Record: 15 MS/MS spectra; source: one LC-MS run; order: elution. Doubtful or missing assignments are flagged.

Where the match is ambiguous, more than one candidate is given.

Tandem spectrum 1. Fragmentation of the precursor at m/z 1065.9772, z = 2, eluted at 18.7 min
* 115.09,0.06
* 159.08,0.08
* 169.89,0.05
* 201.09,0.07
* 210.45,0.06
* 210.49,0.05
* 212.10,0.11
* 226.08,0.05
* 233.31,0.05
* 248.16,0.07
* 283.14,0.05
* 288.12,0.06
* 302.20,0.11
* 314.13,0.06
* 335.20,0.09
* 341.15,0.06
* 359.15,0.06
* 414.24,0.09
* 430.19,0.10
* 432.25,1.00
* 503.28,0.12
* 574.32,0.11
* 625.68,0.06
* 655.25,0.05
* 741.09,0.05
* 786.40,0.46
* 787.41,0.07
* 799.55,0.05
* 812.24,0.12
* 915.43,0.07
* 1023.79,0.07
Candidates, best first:
  AASAEIEENEGNEPDAAPSTK isolated at M+1 | 85%
Theoretical neutral mass: 2128.9397 Da | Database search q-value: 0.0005 | Order not fixed by the main ion series: A1-E5, I6-N12, P14-D15, T20-K21
Annotation: y2 at 248.16, y3 at 335.20, y4 at 432.25, y5 at 503.28, y6 at 574.32, y8 at 786.40, y9 at 915.43, b5 at 430.19, y4-H2O at 414.24, b3-H2O at 212.10, b4-H2O at 283.14, a2 at 115.09, internal AS at 159.08, internal AE at 201.09, internal SAE at 288.12, internal NEP at 341.15, internal ASAE at 359.15

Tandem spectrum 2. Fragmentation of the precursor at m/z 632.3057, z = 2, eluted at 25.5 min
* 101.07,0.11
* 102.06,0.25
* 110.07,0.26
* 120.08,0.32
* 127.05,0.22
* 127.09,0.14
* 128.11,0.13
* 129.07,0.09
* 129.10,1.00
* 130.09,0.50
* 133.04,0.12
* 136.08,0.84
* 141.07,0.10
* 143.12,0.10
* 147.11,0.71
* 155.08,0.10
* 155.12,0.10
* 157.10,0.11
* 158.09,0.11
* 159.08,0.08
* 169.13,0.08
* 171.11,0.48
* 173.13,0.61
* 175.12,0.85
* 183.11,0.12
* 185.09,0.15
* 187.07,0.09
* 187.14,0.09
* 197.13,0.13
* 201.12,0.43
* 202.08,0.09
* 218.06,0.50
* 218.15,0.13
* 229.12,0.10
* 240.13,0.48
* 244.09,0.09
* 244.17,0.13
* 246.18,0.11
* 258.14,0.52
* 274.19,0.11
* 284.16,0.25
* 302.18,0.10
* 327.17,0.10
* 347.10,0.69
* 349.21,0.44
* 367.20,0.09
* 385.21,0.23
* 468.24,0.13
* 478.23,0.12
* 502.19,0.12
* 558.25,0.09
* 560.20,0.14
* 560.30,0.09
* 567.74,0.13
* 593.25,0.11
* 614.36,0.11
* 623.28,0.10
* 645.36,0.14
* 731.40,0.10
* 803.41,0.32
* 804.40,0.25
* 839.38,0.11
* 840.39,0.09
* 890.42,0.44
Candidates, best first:
  C(+57.02)GELSADGNIVK isolated at M+1 | 99%
Theoretical neutral mass: 1261.5973 Da | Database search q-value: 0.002 | Order not fixed by the main ion series: C1-G2, S5-A6, D7-I10
Annotation: y1 at 147.11, y2 at 246.18, y6 at 645.36, y8 at 803.41, b2 at 218.06, b3 at 347.10, y1-H2O at 129.10, y1-NH3 at 130.09, a1 at 133.04, internal ADG at 244.09, E immonium at 102.06

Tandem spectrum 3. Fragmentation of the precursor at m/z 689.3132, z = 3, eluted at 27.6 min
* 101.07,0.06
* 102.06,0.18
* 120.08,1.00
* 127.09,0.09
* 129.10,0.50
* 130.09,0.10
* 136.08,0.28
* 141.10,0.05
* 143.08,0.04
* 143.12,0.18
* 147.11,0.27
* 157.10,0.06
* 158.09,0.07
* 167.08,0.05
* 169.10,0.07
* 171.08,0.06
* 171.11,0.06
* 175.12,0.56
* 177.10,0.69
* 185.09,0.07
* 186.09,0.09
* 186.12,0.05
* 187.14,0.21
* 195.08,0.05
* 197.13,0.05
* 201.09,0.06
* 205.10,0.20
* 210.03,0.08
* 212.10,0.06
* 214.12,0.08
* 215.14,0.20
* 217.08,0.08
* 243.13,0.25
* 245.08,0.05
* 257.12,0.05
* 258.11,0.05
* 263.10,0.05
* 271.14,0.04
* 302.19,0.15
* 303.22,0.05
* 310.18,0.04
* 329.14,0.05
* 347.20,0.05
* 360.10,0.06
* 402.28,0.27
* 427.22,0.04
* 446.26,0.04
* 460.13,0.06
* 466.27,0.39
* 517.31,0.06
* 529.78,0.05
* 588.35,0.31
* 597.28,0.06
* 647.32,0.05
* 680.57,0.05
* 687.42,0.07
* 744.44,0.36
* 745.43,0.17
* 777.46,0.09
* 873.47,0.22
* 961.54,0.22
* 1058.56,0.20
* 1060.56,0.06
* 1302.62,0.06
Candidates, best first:
  GFGGVDNDDEGQEGVADVKR isolated at M+2 | 90%
  GFGGVDN(+0.98)DDEGQEGVADVKR isolated at M+1 | 10%
The 1 Da shift has two readings: isotope or deamidation.
Theoretical neutral mass: 2062.9192 Da | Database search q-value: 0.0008 | Order not fixed by the main ion series: G1-F2, G3-D8, D9-E10, G11-Q12
Annotation for the leading candidate: y1 at 175.12, y2 at 303.22, y3 at 402.28, y4 at 517.31, y5 at 588.35, y6 at 687.42, y7 at 744.44, y8 at 873.47, y10 at 1058.56, y10++ at 529.78, y12 at 1302.62, b2 at 205.10, y1-NH3 at 158.09, a2 at 177.10, internal GV-CO at 129.10, internal VA-CO at 143.12, internal GV at 157.10, internal VA at 171.11, internal GQ at 186.09, internal GGV at 214.12, internal DE-CO at 217.08, internal DE at 245.08, internal QE at 258.11, internal VDN at 329.14, internal DDE at 360.10, internal DNDD at 460.13, Q immonium at 101.07, E immonium at 102.06, F immonium at 120.08

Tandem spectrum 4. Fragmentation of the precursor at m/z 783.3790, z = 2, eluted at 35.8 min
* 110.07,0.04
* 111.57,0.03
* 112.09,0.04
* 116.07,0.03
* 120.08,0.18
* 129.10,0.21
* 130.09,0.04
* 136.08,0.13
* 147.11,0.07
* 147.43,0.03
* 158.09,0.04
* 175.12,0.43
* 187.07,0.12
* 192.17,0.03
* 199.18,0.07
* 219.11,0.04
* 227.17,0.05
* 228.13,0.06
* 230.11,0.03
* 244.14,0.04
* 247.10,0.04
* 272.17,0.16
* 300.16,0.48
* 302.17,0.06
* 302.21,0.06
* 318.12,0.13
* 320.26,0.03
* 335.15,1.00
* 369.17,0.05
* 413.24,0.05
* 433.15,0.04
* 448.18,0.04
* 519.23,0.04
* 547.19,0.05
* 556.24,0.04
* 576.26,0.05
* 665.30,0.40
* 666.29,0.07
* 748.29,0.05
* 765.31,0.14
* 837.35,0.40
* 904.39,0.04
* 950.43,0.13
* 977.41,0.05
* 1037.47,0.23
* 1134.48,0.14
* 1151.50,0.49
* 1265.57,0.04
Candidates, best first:
  ADLINSLGDSC(+57.02)KDR isolated at M+2 | 99%
Theoretical neutral mass: 1562.7359 Da | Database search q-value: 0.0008 | Order not fixed by the main ion series: A1-D2, G8-D9, S10-D13
Annotation: y1 at 175.12, y5 at 665.30, y7 at 837.35, y8 at 950.43, y9 at 1037.47, y9++ at 519.23, y10 at 1151.50, y10++ at 576.26, b2 at 187.07, b3 at 300.16, b4 at 413.24, y1-NH3 at 158.09, y10-NH3 at 1134.48, internal LI-CO at 199.18, internal LI at 227.17, internal IN at 228.13, R-NH3 immonium at 112.09

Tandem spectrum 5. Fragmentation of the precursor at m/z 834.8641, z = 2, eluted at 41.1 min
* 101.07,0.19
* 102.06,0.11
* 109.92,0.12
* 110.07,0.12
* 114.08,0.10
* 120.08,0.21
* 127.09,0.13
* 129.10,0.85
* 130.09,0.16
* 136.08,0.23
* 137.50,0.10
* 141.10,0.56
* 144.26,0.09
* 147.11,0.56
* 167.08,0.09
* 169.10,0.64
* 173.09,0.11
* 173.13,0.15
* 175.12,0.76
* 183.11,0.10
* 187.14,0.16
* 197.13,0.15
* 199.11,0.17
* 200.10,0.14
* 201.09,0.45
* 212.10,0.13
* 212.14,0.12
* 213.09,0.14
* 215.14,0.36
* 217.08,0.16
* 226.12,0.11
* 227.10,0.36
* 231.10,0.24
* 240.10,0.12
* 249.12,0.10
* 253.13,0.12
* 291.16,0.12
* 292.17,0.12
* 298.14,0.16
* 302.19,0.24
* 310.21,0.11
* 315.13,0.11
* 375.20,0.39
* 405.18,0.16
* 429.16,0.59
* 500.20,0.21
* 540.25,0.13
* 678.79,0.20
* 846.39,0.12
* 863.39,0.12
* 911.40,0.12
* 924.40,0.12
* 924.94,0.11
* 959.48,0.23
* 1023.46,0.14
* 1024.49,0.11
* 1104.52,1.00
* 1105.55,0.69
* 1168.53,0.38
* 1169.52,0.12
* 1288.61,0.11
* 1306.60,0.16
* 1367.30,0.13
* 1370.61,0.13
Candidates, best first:
  APESDPFTM(+15.99)SVDAER isolated at M+1 | 65%
Annotation: y1 at 175.12, y3 at 375.20, y8 at 924.40, y10 at 1168.53, b2 at 169.10, b3 at 298.14, b5 at 500.20, y10-CH4SO at 1104.52, a2 at 141.10, internal PESD at 429.16, E immonium at 102.06, F immonium at 120.08

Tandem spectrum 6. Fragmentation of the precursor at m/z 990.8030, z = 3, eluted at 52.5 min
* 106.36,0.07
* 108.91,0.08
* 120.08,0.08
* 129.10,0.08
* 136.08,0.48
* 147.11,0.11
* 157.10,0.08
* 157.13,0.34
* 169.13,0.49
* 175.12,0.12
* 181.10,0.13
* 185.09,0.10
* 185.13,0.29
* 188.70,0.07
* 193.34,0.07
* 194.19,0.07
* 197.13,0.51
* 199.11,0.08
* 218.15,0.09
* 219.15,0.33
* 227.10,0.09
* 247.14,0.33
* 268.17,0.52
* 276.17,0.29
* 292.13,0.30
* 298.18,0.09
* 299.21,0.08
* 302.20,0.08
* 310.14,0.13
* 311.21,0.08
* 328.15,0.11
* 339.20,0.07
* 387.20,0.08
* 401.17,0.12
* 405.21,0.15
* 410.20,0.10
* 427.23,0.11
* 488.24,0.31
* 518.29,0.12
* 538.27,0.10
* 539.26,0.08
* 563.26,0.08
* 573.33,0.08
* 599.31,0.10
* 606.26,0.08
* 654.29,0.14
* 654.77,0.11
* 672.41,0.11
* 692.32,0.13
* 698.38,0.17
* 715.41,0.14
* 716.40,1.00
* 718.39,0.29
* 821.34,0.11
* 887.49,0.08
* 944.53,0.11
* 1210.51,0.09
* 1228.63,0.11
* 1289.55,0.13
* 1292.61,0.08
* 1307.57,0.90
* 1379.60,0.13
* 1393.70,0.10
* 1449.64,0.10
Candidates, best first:
  FVYQPETVSTATPVAAPSSSQEESEEAK isolated at M+1 | 90%
Theoretical neutral mass: 2968.3826 Da | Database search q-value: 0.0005 | Order not fixed by the main ion series: F1-V2, P5-V14, S18-Q21, S24-E26
Annotation: y1 at 147.11, y2 at 218.15, y5 at 563.26, y6 at 692.32, y7 at 821.34, y11 at 1210.51, y12 at 1307.57, y12++ at 654.29, y14 at 1449.64, b2 at 247.14, b3 at 410.20, b4 at 538.27, y1-H2O at 129.10, y12-H2O at 1289.55, a2 at 219.15, internal PVA at 268.17, internal TPV at 298.18, internal PET-H2O at 310.14, internal PET at 328.15, F immonium at 120.08, Y immonium at 136.08

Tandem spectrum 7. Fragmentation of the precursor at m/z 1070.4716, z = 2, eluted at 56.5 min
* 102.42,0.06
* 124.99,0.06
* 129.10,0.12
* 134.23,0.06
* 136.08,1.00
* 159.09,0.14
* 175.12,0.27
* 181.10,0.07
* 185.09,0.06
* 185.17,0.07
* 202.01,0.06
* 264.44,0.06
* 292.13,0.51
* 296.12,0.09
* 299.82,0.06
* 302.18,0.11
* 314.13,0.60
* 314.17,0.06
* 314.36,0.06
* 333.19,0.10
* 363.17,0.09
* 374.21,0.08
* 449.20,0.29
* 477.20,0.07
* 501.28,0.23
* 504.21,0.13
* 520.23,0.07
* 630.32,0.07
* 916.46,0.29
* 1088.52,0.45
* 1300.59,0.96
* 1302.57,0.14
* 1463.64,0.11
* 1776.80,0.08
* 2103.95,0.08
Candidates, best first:
  AGYAPTDYPDGDAGVEWQAR isolated at M+1 | 90%
Theoretical neutral mass: 2137.9341 Da | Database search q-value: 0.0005 | Order not fixed by the main ion series: A1-Y3, P5-D7, P9-D10, G11-D12, A13-W17, Q18-A19
Annotation: y1 at 175.12, y3 at 374.21, y8 at 916.46, y10 at 1088.52, y12 at 1300.59, y13 at 1463.64, y16 at 1776.80, b3 at 292.13, b4 at 363.17, internal PTD-H2O at 296.12, internal PTD at 314.13, internal PTDY at 477.20, Y immonium at 136.08, W immonium at 159.09

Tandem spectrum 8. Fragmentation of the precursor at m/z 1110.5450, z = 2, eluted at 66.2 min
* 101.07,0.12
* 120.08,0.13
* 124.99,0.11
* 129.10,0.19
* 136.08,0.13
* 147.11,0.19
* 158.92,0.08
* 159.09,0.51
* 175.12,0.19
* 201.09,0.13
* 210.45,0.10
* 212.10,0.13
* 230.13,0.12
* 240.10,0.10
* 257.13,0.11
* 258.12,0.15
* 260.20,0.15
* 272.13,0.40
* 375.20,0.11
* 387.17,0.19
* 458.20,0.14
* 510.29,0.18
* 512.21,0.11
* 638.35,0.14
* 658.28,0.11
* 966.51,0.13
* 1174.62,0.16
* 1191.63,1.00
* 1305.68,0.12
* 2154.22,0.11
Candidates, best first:
  WAEAAEQQNPQTNLQSYLK isolated at M+1 | 98%
Theoretical neutral mass: 2218.0655 Da | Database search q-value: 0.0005 | Order not fixed by the main ion series: W1-A2, A5-E6, P10-Q11, T12-L14, S16-Y17
Annotation: y1 at 147.11, y2 at 260.20, y4 at 510.29, y5 at 638.35, y8 at 966.51, y10 at 1191.63, y11 at 1305.68, b2 at 258.12, b3 at 387.17, b4 at 458.20, b6 at 658.28, y1-H2O at 129.10, y10-NH3 at 1174.62, a2 at 230.13, internal AE at 201.09, internal NP at 212.10, internal QQ at 257.13, internal AEA at 272.13, Q immonium at 101.07, Y immonium at 136.08, W immonium at 159.09

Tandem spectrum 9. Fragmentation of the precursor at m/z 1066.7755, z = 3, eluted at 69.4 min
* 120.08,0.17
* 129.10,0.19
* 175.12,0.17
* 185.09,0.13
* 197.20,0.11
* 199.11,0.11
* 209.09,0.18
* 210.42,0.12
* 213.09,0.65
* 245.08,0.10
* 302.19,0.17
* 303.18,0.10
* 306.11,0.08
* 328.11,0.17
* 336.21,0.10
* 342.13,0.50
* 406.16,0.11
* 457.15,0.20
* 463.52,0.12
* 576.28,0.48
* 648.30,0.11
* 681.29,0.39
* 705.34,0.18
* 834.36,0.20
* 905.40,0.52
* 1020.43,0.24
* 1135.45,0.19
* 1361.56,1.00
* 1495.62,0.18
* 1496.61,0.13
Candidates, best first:
  NKEEFFNENDLDPDEPEDDAEESWQR isolated at M+1 | 85%
Theoretical neutral mass: 3196.3017 Da | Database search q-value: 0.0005 | Order not fixed by the main ion series: N1-F5, F6-D12, P13-E15, P16-E17, S23-W24
Annotation: y1 at 175.12, y2 at 303.18, y4 at 576.28, y5 at 705.34, y6 at 834.36, y7 at 905.40, y8 at 1020.43, y9 at 1135.45, y11 at 1361.56, y11++ at 681.29, b5 at 648.30, b12 at 1495.62, internal DP-CO at 185.09, internal DP at 213.09, internal DE at 245.08, internal DPD at 328.11, internal PDE at 342.13, internal EEF at 406.16, internal DPDE at 457.15, F immonium at 120.08

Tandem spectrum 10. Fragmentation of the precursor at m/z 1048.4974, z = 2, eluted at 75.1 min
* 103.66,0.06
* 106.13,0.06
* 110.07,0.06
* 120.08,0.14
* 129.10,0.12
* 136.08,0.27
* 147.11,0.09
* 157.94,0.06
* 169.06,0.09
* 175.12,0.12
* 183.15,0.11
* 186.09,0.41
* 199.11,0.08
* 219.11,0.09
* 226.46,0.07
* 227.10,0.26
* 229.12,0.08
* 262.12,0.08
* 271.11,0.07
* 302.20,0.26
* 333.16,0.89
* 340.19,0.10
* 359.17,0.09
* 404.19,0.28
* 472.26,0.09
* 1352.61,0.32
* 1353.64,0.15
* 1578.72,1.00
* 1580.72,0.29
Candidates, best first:
  ANFALPEPEIEYSTETQR isolated at M+1 | 90%
Theoretical neutral mass: 2093.9906 Da | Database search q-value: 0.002 | Order not fixed by the main ion series: A1-N2, P6-E7, P8-Q17
Annotation: y1 at 175.12, y11 at 1352.61, y13 at 1578.72, b2 at 186.09, b3 at 333.16, b4 at 404.19, b2-NH3 at 169.06, internal PE-CO at 199.11, internal FA at 219.11, internal PE at 227.10, internal NF at 262.12, internal LPE at 340.19, F immonium at 120.08, Y immonium at 136.08

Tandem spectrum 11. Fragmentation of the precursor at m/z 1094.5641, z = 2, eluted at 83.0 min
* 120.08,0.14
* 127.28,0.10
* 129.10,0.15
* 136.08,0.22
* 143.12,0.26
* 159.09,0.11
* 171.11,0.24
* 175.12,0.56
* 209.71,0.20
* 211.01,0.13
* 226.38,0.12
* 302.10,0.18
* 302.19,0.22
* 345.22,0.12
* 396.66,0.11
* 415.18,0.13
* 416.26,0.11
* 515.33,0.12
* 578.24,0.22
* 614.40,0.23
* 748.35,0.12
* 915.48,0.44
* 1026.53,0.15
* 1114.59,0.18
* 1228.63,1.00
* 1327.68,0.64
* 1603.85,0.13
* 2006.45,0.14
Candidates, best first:
  AVLN(+0.98)GEYLVNAQGEDVVAGIR | 90%
Theoretical neutral mass: 2187.1172 Da | Order not fixed by the main ion series: A1-V2, L3-E6, A11-Q12, G13-D15, G19-I20
Annotation: y1 at 175.12, y3 at 345.22, y4 at 416.26, y5 at 515.33, y6 at 614.40, y9 at 915.48, y11 at 1114.59, y12 at 1228.63, y13 at 1327.68, y15 at 1603.85, b2 at 171.11, b7 at 748.35, y10-NH3 at 1026.53, a2 at 143.12, internal N(+0.98)GE at 302.10, internal LN(+0.98)GE at 415.18, Y immonium at 136.08

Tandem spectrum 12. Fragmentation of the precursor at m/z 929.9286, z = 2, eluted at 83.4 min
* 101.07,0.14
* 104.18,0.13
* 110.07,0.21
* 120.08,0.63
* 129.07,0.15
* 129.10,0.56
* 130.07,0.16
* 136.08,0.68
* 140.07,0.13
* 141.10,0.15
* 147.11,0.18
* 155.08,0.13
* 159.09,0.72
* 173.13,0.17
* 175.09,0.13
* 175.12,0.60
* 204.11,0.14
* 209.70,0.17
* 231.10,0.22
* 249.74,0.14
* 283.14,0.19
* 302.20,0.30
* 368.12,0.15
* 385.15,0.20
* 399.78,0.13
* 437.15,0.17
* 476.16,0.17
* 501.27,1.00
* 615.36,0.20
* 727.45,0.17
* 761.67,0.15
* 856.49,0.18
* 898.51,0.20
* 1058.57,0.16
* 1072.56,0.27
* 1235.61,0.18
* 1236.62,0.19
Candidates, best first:
  WC(+57.02)EFYSEELLPQTR isolated at M+1 | 99%
Theoretical neutral mass: 1856.8403 Da | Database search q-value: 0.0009 | Order not fixed by the main ion series: W1-E3, S6-E7, P11-T13
Annotation: y1 at 175.12, y4 at 501.27, y6 at 727.45, y7 at 856.49, y9 at 1072.56, y10 at 1235.61, b3 at 476.16, internal C(+57.02)EF at 437.15, Q immonium at 101.07, F immonium at 120.08, Y immonium at 136.08, W immonium at 159.09, y10 isotope at 1236.62

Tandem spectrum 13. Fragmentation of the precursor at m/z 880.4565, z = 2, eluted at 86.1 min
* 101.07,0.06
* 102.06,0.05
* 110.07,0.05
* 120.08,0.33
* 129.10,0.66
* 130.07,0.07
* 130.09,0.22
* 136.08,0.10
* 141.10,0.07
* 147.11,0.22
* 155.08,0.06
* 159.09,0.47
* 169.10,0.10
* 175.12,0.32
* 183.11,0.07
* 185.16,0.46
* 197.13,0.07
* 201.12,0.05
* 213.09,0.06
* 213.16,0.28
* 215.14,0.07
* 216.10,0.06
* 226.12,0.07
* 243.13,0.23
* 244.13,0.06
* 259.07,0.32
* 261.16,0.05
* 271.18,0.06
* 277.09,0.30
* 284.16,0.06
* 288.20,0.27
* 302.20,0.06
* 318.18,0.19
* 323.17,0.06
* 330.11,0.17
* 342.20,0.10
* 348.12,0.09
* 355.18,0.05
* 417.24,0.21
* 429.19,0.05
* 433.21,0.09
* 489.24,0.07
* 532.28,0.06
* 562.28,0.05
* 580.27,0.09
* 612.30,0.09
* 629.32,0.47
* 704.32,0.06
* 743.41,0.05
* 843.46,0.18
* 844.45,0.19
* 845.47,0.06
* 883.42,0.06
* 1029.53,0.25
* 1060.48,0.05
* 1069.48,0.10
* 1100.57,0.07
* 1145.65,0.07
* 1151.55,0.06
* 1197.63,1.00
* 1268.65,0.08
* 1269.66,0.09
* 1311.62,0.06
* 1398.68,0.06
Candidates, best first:
  VIEM(+15.99)APAWTLPDELR isolated at M+3 | 99%
Theoretical neutral mass: 1755.8866 Da | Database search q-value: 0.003 | Order not fixed by the main ion series: V1-I2, T9-L10
Annotation: y1 at 175.12, y2 at 288.20, y3 at 417.24, y4 at 532.28, y5 at 629.32, y7 at 843.46, y8 at 1029.53, y9 at 1100.57, y10 at 1197.63, y11 at 1268.65, b2 at 213.16, b3 at 342.20, b4 at 489.24, y2-NH3 at 271.18, y5-NH3 at 612.30, y12-NH3 at 1398.68, a2 at 185.16, internal AP-CO at 141.10, internal AP at 169.10, internal TL-H2O at 197.13, internal PD at 213.09, internal TL at 215.14, internal IE at 243.13, internal EM(+15.99)-H2O at 259.07, internal EM(+15.99) at 277.09, internal EM(+15.99)A-H2O at 330.11, internal EM(+15.99)A at 348.12, internal PAW at 355.18, E immonium at 102.06, W immonium at 159.09, y11 isotope at 1269.66

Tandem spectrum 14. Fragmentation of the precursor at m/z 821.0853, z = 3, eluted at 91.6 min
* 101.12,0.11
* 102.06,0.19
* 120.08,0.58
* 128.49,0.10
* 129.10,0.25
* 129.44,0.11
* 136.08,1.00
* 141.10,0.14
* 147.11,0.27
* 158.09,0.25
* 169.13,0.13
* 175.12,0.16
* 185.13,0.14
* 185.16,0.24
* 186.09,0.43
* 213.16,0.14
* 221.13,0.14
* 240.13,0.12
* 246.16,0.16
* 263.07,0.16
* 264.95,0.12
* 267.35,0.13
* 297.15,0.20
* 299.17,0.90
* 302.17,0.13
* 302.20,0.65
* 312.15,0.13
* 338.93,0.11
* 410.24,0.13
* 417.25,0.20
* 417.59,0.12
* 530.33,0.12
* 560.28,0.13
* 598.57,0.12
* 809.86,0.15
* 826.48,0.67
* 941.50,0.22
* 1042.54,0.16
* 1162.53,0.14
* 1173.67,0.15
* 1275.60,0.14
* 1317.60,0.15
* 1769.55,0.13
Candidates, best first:
  NAILAN(+0.98)GYEIEDITDPAQIAQAK isolated at M+2 | 85%
  NAILANGYEIEDITDPAQIAQAK isolated at M+3 | 5%
The 1 Da shift has two readings: isotope or deamidation.
Theoretical neutral mass: 2458.2227 Da | Order not fixed by the main ion series: N1-A2, L4-T14, P16-Q18, A20-A22
Annotation for the leading candidate: y1 at 147.11, y4 at 417.25, y5 at 530.33, y8 at 826.48, y9 at 941.50, b2 at 186.09, b3 at 299.17, y1-H2O at 129.10, a2 at 158.09, internal AI at 185.13, internal PAQ at 297.15, E immonium at 102.06, Y immonium at 136.08

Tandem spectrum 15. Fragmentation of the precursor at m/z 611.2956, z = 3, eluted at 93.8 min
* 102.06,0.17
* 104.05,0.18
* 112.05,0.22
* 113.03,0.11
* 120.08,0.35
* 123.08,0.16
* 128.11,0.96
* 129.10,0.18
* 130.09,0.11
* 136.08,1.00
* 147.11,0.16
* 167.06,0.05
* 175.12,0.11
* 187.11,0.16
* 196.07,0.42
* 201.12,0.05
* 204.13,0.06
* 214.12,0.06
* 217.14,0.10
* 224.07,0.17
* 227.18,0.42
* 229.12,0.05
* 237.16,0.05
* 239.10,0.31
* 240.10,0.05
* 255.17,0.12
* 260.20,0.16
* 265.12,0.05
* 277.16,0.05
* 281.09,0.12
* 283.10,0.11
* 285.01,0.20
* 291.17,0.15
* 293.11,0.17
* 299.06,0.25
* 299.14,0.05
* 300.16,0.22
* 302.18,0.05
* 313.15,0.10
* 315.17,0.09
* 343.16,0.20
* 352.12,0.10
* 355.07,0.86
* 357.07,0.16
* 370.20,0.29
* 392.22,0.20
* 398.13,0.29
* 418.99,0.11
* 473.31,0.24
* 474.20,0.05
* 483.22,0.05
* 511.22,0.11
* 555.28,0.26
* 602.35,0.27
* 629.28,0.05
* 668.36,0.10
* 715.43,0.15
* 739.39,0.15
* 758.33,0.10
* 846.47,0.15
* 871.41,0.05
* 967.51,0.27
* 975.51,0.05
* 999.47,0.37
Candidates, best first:
  EGNDLYYEMIEGGVIK isolated at M+2 | 90%
Theoretical neutral mass: 1828.8553 Da | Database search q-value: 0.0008 | Order not fixed by the main ion series: E1-Y7, G12-V14
Annotation: y1 at 147.11, y2 at 260.20, y5 at 473.31, y5++ at 237.16, y6 at 602.35, y7 at 715.43, y8 at 846.47, y9 at 975.51, y1-H2O at 129.10, y1-NH3 at 130.09, b3-H2O at 283.10, b4-H2O at 398.13, b5-H2O at 511.22, a1 at 102.06, internal GGV at 214.12, internal IEG at 300.16, internal NDL at 343.16, M immonium at 104.05, Y immonium at 136.08

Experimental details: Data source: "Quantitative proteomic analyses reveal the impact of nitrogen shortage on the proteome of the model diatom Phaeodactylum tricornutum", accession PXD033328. Sample species: Phaeodactylum tricornutum. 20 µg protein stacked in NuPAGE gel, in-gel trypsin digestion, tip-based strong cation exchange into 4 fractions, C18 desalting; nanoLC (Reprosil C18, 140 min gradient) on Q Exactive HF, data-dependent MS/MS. Sample conditions: strain: Pt1 CCMP2561; material: cells; time: 7 days. Protein digestion was performed with trypsin. MS instrument: Q Exactive HF | fragmentation: HCD.